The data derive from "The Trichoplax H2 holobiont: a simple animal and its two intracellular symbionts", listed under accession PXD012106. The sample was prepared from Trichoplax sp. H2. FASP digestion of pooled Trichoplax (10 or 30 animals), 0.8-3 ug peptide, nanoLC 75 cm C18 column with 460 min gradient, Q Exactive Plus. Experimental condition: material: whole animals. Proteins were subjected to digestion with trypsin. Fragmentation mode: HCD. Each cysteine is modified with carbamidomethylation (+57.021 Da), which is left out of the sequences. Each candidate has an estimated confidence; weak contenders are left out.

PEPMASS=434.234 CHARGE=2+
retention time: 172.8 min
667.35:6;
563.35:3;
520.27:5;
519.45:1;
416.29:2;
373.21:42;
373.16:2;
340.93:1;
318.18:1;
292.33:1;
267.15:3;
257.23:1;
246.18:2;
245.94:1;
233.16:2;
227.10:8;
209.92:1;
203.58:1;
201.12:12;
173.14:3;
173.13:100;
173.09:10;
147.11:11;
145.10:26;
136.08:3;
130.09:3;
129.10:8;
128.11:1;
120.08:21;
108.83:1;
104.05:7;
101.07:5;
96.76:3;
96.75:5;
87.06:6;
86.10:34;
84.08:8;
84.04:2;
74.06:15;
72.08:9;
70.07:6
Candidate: SLFFPEK (90%)
Elemental formula: C43H62N8O11
Calculated monoisotopic mass: 866.4538 Da
Matched intensity: 69%
Observed mass: 866.453 Da
Residues the ladder does not order: S1-L2, P5-E6
Assigned peaks:
immonium P: 70.07
immonium E-H2O: 84.04
immonium K-NH3: 84.08
immonium L/I: 86.10
immonium F: 120.08
y1-H2O: 129.10
y1-NH3: 130.09
y1: 147.11
a2: 173.13
b2: 201.12
internal-PE: 227.10
y3: 373.21
y4: 520.27
y5: 667.35